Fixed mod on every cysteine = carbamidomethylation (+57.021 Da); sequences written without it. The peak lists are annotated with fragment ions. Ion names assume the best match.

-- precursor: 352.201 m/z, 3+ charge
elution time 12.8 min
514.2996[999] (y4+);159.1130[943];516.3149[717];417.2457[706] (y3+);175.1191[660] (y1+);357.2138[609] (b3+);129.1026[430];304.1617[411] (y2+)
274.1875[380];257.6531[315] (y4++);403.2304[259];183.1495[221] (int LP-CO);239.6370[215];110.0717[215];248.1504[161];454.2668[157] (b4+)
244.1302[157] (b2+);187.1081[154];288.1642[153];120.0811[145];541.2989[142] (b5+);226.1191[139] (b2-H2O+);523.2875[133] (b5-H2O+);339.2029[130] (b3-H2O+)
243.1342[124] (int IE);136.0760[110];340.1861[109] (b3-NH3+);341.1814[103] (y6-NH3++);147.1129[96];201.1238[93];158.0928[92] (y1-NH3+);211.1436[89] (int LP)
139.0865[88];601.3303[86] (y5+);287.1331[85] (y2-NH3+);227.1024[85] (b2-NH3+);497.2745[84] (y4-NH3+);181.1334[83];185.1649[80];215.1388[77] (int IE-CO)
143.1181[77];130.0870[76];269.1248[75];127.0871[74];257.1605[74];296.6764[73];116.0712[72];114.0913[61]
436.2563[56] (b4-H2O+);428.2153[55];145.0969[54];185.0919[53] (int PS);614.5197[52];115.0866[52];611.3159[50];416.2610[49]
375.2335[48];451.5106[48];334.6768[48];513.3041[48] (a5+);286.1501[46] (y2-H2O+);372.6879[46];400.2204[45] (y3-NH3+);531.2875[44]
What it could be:
- KDLPSPIER | 0.99
Chemical formula: C46H79N13O15
Calculated mass: 1053.5819 Da
Intensity explained: 52%
Cleavages seen: 7 of 8
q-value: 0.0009
Precursor neutral mass: 1053.581 Da

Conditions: The biological material was derived from Saccharomyces cerevisiae. The sample: material: affinity-purified protein complexes from cell lysate; medium: YPD rich medium; time: grown to OD600 1.0; extract: anti-FLAG or IgG bead affinity purification, on-bead trypsin digest. Protein digestion was performed with trypsin. Recorded with HCD fragmentation (instrument: Q Exactive HF).